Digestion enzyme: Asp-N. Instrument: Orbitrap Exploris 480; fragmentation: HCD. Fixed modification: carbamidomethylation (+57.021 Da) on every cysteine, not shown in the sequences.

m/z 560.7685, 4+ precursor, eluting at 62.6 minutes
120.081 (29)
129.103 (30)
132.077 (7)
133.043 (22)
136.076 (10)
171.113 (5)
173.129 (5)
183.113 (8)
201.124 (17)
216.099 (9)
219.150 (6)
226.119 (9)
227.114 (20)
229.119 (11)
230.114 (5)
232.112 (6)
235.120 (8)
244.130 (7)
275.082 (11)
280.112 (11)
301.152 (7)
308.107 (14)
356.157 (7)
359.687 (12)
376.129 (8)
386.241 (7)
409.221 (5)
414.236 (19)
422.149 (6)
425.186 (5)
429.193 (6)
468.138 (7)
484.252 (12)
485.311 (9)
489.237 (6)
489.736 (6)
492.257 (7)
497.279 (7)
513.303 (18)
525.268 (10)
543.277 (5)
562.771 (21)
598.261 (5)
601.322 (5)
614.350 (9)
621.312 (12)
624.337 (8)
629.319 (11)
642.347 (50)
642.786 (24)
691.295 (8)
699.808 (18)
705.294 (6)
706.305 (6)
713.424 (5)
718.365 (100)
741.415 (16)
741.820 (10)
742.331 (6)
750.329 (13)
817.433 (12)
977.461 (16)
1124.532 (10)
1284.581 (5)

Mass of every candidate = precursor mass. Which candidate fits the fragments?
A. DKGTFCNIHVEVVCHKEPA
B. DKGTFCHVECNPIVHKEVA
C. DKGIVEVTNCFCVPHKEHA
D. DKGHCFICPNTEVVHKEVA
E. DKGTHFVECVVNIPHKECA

Candidate C: DKGIVEVTNCFCVPHKEHA. Matches (b and y ions) = 2 for A, 2 for B, 21 for C, 2 for D and 3 for E.

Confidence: 99%
Fragment ions: 227.11 y2; 356.16 y3; 484.25 y4; 621.31 y5; 718.37 y6; 359.69 y6 2+; 817.43 y7; 409.22 y7 2+; 977.46 y8; 489.24 y8 2+; 1124.53 y9; 562.77 y9 2+; 642.79 y10 2+; 699.81 y11 2+; 750.33 y12 2+; 244.13 b2; 301.15 b3; 414.24 b4; 513.30 b5; 642.35 b6; 741.42 b7; 691.30 y11-NH3 2+; 741.82 y12-NH3 2+; 226.12 b2-H2O; 624.34 b6-H2O; 386.24 a4; 485.31 a5; 614.35 a6; 713.42 a7; 171.11 internal GI; 173.13 internal VT-CO; 183.11 internal VT-H2O; 201.12 internal VT; 216.10 internal TN; 229.12 internal VE; 235.12 internal PH; 275.08 internal NC; 280.11 internal CF-CO; 308.11 internal CF; 376.13 internal TNC; 422.15 internal NCF; 468.14 internal CFC; 492.26 internal PHKE; 629.32 internal PHKEH; 120.08 imm. F; 133.04 imm. C(cam); 489.74 y8 2+ isotope